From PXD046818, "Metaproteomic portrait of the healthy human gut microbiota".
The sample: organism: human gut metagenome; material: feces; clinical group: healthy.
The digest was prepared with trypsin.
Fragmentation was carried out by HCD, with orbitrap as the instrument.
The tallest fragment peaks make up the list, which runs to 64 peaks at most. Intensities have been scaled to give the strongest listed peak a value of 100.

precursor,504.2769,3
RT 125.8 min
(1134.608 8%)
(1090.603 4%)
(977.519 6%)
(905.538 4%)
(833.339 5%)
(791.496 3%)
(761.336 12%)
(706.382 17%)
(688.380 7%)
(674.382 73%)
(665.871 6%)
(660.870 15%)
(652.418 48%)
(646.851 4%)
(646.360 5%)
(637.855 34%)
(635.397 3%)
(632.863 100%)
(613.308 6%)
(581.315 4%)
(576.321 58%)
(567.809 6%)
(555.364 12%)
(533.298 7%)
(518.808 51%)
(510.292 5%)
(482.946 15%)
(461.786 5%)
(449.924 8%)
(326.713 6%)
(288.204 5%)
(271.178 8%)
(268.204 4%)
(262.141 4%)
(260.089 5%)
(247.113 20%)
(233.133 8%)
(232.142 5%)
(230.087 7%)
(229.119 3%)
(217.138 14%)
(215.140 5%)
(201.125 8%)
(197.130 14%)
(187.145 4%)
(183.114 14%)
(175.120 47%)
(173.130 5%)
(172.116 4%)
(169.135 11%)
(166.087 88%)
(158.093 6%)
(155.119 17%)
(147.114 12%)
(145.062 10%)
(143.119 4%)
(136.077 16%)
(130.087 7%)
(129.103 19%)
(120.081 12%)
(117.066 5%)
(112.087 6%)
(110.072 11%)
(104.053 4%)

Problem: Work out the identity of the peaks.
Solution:
| m/z | ion |
|---|---|
| 175.120 | y1 |
| 288.204 | y2 |
| 555.364 | y5 |
| 652.418 | y6 |
| 326.713 | y6++ |
| 461.786 | y8++ |
| 518.808 | y9++ |
| 576.321 | y10++ |
| 632.863 | y11++ |
| 706.382 | y12++ |
| 247.113 | b2 |
| 158.093 | y1-NH3 |
| 271.178 | y2-NH3 |
| 635.397 | y6-NH3 |
| 791.496 | y7-NH3 |
| 905.538 | y8-NH3 |
| 510.292 | y9-NH3++ |
| 1134.608 | y10-NH3 |
| 567.809 | y10-NH3++ |
| 674.382 | y12-CH4SO++ |
| 183.114 | b2-CH4SO |
| 482.946 | p-CH4SO+++ |
| 201.125 | int. ID-CO |
| 229.119 | int. ID |
| 104.053 | imm(M) |
| 112.087 | imm(R-NH3) |

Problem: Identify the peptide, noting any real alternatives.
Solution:
1. VM[Oxidation]IDNNRPPAVLR (prob. 99%)